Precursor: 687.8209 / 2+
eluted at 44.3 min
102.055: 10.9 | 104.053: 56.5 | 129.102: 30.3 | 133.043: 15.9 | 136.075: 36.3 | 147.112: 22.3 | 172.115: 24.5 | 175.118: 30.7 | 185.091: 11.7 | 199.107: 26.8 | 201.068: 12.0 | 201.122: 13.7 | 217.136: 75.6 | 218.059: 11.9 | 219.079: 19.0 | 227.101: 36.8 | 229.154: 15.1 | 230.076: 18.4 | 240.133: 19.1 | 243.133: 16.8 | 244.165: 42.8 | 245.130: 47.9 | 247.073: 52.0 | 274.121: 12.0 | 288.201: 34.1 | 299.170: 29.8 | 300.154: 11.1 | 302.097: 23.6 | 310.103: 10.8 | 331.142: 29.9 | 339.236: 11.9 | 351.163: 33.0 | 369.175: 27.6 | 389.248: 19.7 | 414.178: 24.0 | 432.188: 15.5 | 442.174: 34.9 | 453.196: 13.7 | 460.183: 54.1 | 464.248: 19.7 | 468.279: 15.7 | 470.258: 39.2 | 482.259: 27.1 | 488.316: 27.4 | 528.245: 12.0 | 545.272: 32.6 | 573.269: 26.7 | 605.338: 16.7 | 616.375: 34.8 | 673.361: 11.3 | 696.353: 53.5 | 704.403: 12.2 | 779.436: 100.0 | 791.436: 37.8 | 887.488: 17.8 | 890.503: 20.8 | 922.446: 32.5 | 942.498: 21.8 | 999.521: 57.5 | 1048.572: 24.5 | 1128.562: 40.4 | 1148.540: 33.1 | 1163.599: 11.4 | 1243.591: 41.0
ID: MDEGYYQVTLR
Estimated probability: 99%
Monoisotopic mass: 1373.6286 Da
Mass error: -0.9 ppm
Interpreted peaks: 175.12 = y1; 288.20 = y2; 389.25 = y3; 488.32 = y4; 616.38 = y5; 779.44 = y6; 942.50 = y7; 999.52 = y8; 1128.56 = y9; 1243.59 = y10; 247.07 = b2; 219.08 = a2; 302.10 = internal DEG; 102.06 = imm(E); 104.05 = imm(M); 136.08 = imm(Y)
Probable second peptide in the scan: NPDGTVSVSFVPR, 2+, precursor 687.85. Ions: 605.34 = y5; 704.40 = y6; 791.44 = y7; 890.50 = y8; 1048.57 = y10; 1163.60 = y11

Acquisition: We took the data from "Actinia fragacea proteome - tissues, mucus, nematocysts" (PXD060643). The sample was taken from Actinia fragacea. The peptides result from digestion with trypsin. Tandem mass spectra were obtained on Q Exactive HF.